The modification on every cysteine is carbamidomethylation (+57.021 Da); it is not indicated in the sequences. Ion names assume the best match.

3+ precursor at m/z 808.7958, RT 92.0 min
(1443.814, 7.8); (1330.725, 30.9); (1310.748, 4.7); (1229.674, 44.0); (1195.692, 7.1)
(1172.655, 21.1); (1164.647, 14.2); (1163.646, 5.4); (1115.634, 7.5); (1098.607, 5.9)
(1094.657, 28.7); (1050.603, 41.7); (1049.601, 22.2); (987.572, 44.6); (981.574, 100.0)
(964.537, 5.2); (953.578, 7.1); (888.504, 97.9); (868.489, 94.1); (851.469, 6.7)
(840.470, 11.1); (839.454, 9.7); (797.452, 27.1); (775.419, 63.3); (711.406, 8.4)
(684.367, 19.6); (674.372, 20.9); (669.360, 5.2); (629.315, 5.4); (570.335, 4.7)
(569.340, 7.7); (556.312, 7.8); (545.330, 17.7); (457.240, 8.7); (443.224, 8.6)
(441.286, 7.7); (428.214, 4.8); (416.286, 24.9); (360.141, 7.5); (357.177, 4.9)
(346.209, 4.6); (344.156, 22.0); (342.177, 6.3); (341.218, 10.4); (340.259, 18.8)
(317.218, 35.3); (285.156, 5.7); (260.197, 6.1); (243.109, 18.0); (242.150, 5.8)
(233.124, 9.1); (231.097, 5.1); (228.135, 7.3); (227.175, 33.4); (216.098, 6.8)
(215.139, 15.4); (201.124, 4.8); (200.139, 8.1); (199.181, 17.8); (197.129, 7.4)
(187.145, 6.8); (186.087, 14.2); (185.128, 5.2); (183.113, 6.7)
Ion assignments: 260.197 -> y2 +LK; 317.218 -> y3 +G; 416.286 -> y4 +V; 545.330 -> y5 +E; 674.372 -> y6 +E; 775.419 -> y7 +T; 888.504 -> y8 +I; 987.572 -> y9 +V; 1115.634 -> y10 +Q; 1172.655 -> y11 +G; 1229.674 -> y12 +G; 1330.725 -> y13 +T; 1443.814 -> y14 +L; 200.139 -> b2 +KA; 441.286 -> b4 +QL; 569.340 -> b5 +Q; 684.367 -> b6 +D; 797.452 -> b7 +I; 868.489 -> b8 +A; 981.574 -> b9 +I; 1094.657 -> b10 +L; 1098.607 -> y10-NH3; 183.113 -> b2-NH3; 851.469 -> b8-NH3; 964.537 -> b9-NH3; 953.578 -> a9; 185.128 -> int IA; 186.087 -> int GQ; 187.145 -> int LT-CO; 197.129 -> int LT-H2O; 199.181 -> int IL-CO; 215.139 -> int LT; 216.098 -> int TGG; 227.175 -> int IL; 228.135 -> int QV; 231.097 -> int TE; 242.150 -> int QL; 243.109 -> int GGQ; 285.156 -> int GQV; 341.218 -> int QVI; 342.177 -> int GGQV; 344.156 -> int TGGQ; 357.177 -> int LQD; 360.141 -> int TEE; 428.214 -> int QDIA
Candidates: {"KAQLQDIAILTGGQVITEEVGLK": "99%"}
Modifications: none | Chemical formula: C107H186N28O35 | Monoisotopic mass: 2423.3635 Da | Backbone bonds with an ion: 19 of 22

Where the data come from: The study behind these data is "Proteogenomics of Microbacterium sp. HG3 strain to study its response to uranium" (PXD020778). In terms of species, the sample is from Microbacterium sp. Recorded for this sample: strain: HG3. The sample was digested using trypsin. Mass spectrometer used: Q Exactive HF.